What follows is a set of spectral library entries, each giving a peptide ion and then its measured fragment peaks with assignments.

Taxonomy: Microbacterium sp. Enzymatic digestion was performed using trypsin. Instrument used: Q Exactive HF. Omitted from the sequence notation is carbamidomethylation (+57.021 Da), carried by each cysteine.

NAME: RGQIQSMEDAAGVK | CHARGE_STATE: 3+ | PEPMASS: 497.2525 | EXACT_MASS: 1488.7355
Ion m/z      intensity    annotation
======================================
104.053      222          imm M
129.066      72           internal AG
129.102      188          y1-H2O
143.081      111          internal AA
147.113      261          y1
175.118      53
198.087      57
303.200      245          y3
342.188      999          b3
374.239      253          y4
427.277      476          a4
434.221      89
445.276      233          y5
455.271      665          b4
472.300      233
547.302      76
555.340      56
560.300      368          y6
583.329      300          b5
642.365      82           a6
652.354      112          b6-H2O
670.363      278          b6
671.350      75
689.349      511          y7
758.342      58
820.384      192          y8
907.412      386          y9
Probability: 0.99

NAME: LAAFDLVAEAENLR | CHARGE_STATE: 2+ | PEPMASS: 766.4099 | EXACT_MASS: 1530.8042
Ion m/z      intensity    annotation
======================================
120.081      140          imm F
157.134      89           a2
185.128      516          b2
256.165      382          b3
334.139      144          internal AFD
491.843      94
518.260      113          b5
731.369      275          y6
802.404      999          y7
901.481      648          y8
1014.557     349          y9
1129.579     396          y10
1276.625     88
Probability: 0.99

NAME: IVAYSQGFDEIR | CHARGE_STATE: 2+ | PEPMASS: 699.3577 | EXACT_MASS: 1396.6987
Ion m/z      intensity    annotation
======================================
136.076      269          imm Y
175.119      67           y1
185.165      999          a2
207.113      187          internal AY-CO
212.567      77
213.160      897          b2
235.106      76           internal AY
284.197      343          b3
288.202      105          y2
417.245      85           y3
736.364      354          y6
864.412      176          y7
951.453      791          y8
1114.514     357          y9
1185.553     901          y10
1186.585     73
Probability: 0.99

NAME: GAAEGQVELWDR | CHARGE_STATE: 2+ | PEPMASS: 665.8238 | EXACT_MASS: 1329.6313
Ion m/z      intensity    annotation
======================================
101.071      143          a2
129.066      418          b2
155.081      308
173.092      103          internal AE-CO
175.119      352          y1
200.103      518          b3
201.087      470          internal AE
213.034      148
218.059      79
258.109      116          internal AEG
297.119      156
315.133      75
329.147      94           b4
476.226      327          y3
479.465      81
589.311      263          y4
718.348      681          y5
817.419      598          y6
945.480      129          y7
1002.498     999          y8
1131.537     139          y9
Probability: 0.99